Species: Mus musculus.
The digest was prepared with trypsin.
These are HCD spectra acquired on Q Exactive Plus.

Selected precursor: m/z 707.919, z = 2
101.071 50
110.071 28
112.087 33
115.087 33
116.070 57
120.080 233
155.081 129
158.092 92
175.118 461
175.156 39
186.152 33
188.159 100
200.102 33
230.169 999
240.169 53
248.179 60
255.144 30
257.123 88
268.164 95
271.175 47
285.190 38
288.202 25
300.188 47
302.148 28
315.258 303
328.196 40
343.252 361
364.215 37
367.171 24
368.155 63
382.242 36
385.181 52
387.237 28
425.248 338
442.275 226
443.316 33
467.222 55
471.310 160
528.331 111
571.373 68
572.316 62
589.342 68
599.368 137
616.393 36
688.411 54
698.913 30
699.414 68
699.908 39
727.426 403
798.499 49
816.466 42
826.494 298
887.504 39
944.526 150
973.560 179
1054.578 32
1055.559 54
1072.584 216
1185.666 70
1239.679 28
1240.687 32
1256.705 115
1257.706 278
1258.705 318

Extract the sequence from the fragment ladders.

The neutral mass of the precursor (m/z 707.919, 2+) is 1413.823 Da.

y-ion ladder, read starting at the C-terminus, from H2O plus a proton (19.018):
y1 175.118: +156.100 = R
y2 288.202: +113.084 = L/I
y4 442.275: +154.073 = a mass that would fit G + P
y5 589.342: +147.067 = F
y6 688.411: +99.069 = V
y7 816.466: +128.055 = Q
y8 887.504: +71.038 = A
y9 944.526: +57.022 = G
y10 1072.584: +128.058 = Q
Gap from the last y ion to MH+: 342.25 = L/I with the terminal +229.16

b series | from N-terminus | start H+ (1.007):
b1 343.252: +342.245 = L/I with the terminal +229.16
b2 471.310: +128.058 = Q
b3 528.331: +57.021 = G
b4 599.368: +71.037 = A
b5 727.426: +128.058 = Q
b6 826.494: +99.068 = V
b7 973.560: +147.066 = F

Together the steps give [+229.1629]-LQGAQVF(154.073 Da)LR, with each open stretch written as its mass. Any L could be I.

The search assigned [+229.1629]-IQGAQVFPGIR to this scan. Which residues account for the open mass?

154.073 Da is PG, whose residues add up to 154.074.
Peptide mass: 1413.830 Da (calculated).

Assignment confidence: near certain
Explained peaks: 101.071 imm. Q; 112.087 imm. R-NH3; 120.080 imm. F; 155.081 internal PG; 158.092 y1-NH3; 175.118 y1; 200.102 internal AQ; 230.169 tag ion; 257.123 internal QGA; 268.164 internal PGI; 271.175 y2-NH3; 288.202 y2; 302.148 internal FPG; 315.258 a1; 328.196 y3-NH3; 343.252 b1; 385.181 internal QGAQ; 425.248 y4-NH3; 442.275 y4; 443.316 a2; 471.310 b2; 528.331 b3; 571.373 a4; 572.316 y5-NH3; 589.342 y5; 599.368 b4; 688.411 y6; 698.913 precursor-H2O^2+; 727.426 b5; 798.499 a6; 816.466 y7; 826.494 b6; 887.504 y8; 944.526 y9; 973.560 b7; 1055.559 y10-NH3; 1072.584 y10